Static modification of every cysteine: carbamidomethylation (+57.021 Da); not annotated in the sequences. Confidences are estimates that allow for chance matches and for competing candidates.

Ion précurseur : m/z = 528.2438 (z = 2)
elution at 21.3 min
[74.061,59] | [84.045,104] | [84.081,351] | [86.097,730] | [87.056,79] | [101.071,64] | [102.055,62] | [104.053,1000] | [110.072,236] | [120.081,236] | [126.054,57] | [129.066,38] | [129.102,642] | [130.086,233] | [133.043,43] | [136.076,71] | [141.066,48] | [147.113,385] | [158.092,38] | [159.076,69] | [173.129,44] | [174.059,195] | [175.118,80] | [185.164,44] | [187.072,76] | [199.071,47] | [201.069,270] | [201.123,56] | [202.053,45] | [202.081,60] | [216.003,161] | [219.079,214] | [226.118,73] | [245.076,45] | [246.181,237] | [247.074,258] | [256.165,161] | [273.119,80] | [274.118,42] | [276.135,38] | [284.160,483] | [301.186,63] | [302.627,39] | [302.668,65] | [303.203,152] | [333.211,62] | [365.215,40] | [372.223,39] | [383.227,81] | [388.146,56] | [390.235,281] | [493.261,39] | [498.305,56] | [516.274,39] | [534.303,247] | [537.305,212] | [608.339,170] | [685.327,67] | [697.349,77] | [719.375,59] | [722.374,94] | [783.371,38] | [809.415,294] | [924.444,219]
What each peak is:
- y1, 147.113
- y2, 246.181
- y3, 303.203
- y4, 390.235
- y5, 537.305
- y6, 608.339
- y8, 809.415
- y9, 924.444
- b2, 247.074
- y1-H2O, 129.102
- y1-NH3, 130.086
- y4-H2O, 372.223
- a2, 219.079
- internal-SN, 202.081
- internal-SNA, 273.119
- internal-DSNA, 388.146
- imm(K-NH3), 84.081
- imm(N), 87.056
- imm(M), 104.053
- imm(F), 120.081
Peptide: MDSNAFSGVK (confidence 99%)
Molecular formula: C44H70N12O16S | Monoisotopic mass: 1054.4753 Da | Mass error: -2.2 ppm | Share of listed intensity explained: 53% | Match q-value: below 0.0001 | From protein: Myoferlin (EmuJ_000825200, A0A068YBK7) | Order not shown by the fragments: S3-N4

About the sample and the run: The sample analysed here came from Echinococcus multilocularis. Sample details: material: metacestode vesicle tissue; method: nanoLC C18, Q Exactive, data-dependent label-free. The protein sample was treated with trypsin for digestion. Note that fragmentation was by HCD.